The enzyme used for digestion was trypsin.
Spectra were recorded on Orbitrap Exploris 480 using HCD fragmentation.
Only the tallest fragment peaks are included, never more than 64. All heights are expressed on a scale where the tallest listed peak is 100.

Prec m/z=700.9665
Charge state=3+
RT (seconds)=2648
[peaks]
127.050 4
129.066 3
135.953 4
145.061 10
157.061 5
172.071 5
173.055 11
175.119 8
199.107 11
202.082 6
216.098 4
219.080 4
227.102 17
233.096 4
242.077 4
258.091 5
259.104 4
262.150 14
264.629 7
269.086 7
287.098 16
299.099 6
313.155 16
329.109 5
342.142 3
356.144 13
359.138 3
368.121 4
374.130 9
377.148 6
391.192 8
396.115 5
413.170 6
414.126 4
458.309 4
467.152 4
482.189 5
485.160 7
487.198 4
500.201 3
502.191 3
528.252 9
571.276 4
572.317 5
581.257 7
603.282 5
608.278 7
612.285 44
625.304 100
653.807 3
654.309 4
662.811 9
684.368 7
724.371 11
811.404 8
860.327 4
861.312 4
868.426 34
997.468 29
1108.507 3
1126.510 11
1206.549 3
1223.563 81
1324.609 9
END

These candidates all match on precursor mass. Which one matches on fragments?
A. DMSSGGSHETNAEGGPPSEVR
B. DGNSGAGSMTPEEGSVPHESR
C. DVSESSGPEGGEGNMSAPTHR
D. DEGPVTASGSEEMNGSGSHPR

(B)

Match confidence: 99%
Marked peaks: 129.066 is int(GA), 145.061 is a2, 172.071 is int(GN), 173.055 is b2, 175.119 is y1, 199.107 is int(TP), 202.082 is int(NS), 216.098 is int(SGA), 219.080 is int(SM), 227.102 is int(PE), 233.096 is int(MT), 259.104 is a3, 262.150 is y2, 264.629 is y4++, 269.086 is b3-H2O, 287.098 is b3, 313.155 is y5++, 356.144 is int(PEE), 374.130 is b4, 377.148 is int(GSMT), 391.192 is y3, 414.126 is b5-NH3, 485.160 is b6-NH3, 500.201 is int(PEEGS), 502.191 is b6, 528.252 is y4, 603.282 is y11-H2O++, 608.278 is y5-NH3, 612.285 is y11++, 625.304 is y5, 653.807 is y12-H2O++, 654.309 is y12-H2O++ 13C, 662.811 is y12++, 724.371 is y6, 811.404 is y7, 868.426 is y8, 997.468 is y9, 1108.507 is y10-H2O, 1126.510 is y10, 1223.563 is y11, 1324.609 is y12